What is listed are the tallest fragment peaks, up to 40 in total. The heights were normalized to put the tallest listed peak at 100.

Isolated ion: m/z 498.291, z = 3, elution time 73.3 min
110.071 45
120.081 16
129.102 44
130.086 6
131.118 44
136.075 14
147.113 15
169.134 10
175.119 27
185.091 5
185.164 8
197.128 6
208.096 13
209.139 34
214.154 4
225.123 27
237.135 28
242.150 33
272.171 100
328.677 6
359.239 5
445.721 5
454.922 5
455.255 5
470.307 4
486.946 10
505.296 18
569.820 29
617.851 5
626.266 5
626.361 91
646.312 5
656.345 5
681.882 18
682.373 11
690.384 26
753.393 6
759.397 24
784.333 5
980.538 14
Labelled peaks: y1 = 175.119, y2 = 272.171, y8^2 = 505.296, y9^2 = 569.820, y10^2 = 626.361, y11^2 = 690.384, b2 = 242.150, y10-NH3^2 = 617.851, y11-NH3^2 = 681.882, b2-NH3 = 225.123, a2 = 214.154
Best hit: LQIENRPLKEPR
P(correct): 99%
Other possibilities: none in contention
PTMs: none; Molecular formula: C65H113N21O19; Calculated mass: 1491.8522 Da; Share of listed intensity explained: 48%; Bond coverage: 6 of 11; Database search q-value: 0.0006; Protein: Enoyl reductase (ER) domain-containing protein (TRIADDRAFT_13142, B3S5H8); Neutral mass: 1491.851 Da; Order not fixed by the main ion series: N5-E10

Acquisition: Origin (species): Trichoplax sp. H2. Sample conditions: material: whole animals. The protease here was trypsin. Fragment spectra were generated by HCD and measured on Q Exactive.